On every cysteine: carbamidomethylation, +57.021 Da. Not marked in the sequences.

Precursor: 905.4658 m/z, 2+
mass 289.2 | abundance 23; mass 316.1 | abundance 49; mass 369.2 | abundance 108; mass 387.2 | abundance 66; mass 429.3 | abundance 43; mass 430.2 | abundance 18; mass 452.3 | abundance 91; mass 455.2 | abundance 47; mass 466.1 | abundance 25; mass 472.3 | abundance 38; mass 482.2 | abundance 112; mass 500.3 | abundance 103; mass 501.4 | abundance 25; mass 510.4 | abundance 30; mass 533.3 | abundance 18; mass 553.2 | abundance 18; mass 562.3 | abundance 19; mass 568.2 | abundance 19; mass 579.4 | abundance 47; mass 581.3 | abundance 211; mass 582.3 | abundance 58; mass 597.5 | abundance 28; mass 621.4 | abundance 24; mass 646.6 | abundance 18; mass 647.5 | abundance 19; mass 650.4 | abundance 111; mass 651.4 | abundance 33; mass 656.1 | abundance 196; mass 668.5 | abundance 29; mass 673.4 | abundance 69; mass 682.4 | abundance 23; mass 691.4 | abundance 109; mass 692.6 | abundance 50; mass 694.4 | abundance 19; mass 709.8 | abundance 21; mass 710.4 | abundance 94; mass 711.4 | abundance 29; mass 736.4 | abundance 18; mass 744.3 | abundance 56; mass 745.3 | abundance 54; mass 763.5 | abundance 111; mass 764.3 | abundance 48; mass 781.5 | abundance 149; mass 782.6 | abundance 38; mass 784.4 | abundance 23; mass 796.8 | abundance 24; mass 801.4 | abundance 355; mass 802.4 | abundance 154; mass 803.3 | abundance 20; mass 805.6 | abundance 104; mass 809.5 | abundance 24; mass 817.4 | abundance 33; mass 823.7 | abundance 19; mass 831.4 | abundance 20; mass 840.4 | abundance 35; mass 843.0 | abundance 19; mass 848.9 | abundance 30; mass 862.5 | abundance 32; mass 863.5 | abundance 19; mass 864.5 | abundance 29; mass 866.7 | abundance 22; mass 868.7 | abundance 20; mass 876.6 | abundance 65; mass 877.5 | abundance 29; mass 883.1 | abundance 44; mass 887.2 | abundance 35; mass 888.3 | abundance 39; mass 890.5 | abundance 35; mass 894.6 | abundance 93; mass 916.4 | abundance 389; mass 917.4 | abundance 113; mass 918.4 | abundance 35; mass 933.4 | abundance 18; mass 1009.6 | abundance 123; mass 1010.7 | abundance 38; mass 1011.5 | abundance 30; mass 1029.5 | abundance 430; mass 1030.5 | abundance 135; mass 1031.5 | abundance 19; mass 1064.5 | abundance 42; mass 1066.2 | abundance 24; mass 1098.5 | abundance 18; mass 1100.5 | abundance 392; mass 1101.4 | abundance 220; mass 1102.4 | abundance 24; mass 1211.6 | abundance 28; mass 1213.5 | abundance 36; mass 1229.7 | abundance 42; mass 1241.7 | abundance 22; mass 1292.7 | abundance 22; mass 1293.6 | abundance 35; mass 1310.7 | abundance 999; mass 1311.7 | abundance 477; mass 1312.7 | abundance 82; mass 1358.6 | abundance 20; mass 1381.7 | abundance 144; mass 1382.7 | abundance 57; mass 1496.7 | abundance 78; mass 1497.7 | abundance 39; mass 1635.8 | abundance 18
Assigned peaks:
289.2  y2+ +NR
452.3  y3+ +Y
581.3  y4+ +E
744.3  y5+ +Y
801.4  y6+ +G
916.4  y7+ +D
1029.5  y8+ +L
1100.5  y9+ +A
1213.5  y10+ +I
1310.7  y11+ +P
656.1  y11++
1381.7  y12+ +A
691.4  y12++
1496.7  y13+ +D
805.6  y14++ +L
429.3  b4+
500.3  b5+ +A
597.5  b6+ +P
710.4  b7+ +I
781.5  b8+ +A
894.6  b9+ +L
1009.6  b10+ +D
1229.7  b12+ +GY
1358.6  b13+ +E
1635.8  b15+ +YN
784.4  y6-NH3+
1292.7  y11-H2O+
1293.6  y11-NH3+
482.2  b5-H2O+
579.4  b6-H2O+
763.5  b8-H2O+
876.6  b9-H2O+
1211.6  b12-H2O+
472.3  a5+
682.4  a7+
501.4  b5+ isotope
582.3  y4+ isotope
711.4  b7+ isotope
782.6  b8+ isotope
802.4  y6+ isotope
877.5  b9-H2O+ isotope
917.4  y7+ isotope
1010.7  b10+ isotope
1030.5  y8+ isotope
1101.4  y9+ isotope
1311.7  y11+ isotope
1382.7  y12+ isotope
1497.7  y13+ isotope
Candidate: ISLDAPIALDGYEYNR
Certainty: 0.99
Elemental formula: C81H124N20O27
Matched intensity: 78%
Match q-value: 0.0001
Neutral mass: 1808.917 Da
Residues whose order the peaks leave open: I1-S2

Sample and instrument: Sample conditions: organism: Azotobacter chroococcum; strain: NCIMB 8003; material: cells. Protease: trypsin. Acquired on Orbitrap Fusion with CID. Fragment m/z values are accurate only to about 0.5.